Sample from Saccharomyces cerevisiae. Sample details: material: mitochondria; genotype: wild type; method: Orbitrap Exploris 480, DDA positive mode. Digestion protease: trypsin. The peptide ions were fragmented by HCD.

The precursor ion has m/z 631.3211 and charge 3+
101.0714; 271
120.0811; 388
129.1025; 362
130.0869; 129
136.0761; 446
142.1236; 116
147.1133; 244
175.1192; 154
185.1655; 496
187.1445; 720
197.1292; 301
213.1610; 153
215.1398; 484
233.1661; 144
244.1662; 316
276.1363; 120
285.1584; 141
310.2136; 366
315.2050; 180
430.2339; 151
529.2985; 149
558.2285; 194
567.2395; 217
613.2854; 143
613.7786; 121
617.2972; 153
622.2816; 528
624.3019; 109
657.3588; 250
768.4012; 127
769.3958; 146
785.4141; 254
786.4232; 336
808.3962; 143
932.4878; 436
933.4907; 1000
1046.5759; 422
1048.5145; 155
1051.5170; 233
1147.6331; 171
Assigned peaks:
* 147.11 = y1
* 213.16 = b2
* 129.10 = y1-H2O
* 130.09 = y1-NH3
* 185.17 = a2
* 101.07 = immonium Q
* 136.08 = immonium Y
Suggested sequence: VLGNLLMDGHSSVMYQK
Confidence: toss-up
Other candidates: n/a
Observed mass: 1890.941 Da
Probable second peptide in the scan: LTIFQQVDAPK/2 at m/z 630.35, with b2 215.14, y2 244.17, y3 315.21, y5 529.30, y6 657.36, y7 785.41, y8 932.49